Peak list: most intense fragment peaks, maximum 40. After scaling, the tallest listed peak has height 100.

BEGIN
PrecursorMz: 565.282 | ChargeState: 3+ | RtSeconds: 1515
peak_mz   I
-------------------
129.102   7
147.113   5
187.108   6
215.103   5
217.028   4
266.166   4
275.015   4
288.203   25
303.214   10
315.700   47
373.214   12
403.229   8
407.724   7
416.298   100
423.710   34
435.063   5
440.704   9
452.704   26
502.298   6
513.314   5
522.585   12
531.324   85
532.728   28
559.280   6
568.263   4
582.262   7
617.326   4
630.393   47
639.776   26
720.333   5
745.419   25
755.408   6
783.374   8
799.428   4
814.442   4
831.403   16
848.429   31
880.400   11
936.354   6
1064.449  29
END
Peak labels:
y1-H2O+	129.102
y1+	147.113
y4++	266.166
y2+	303.214
y4-H2O+	513.314
y12+++	522.585
y4+	531.324
parent-H2O+++	559.280
b9++	582.262
y12++	783.374
Call: KQQM[Oxidation]LENQM[Oxidation]EVRK
Estimated probability: 90%
Mods: oxidation on M4 and oxidation on M9
Intensity explained: 21%
Bond coverage: 4 of 12
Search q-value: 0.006
Species: Mus musculus
Order taken from the database: Q2-M9, E10-V11

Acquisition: The analysed material came from Mus musculus. Recorded for this sample: strain: Min6; material: pancreatic beta cell line cells; treatment: anti-Flag pull-down; extract: Flag immunoprecipitation eluate. Enzyme: trypsin. Acquired on Orbitrap Fusion Lumos with HCD.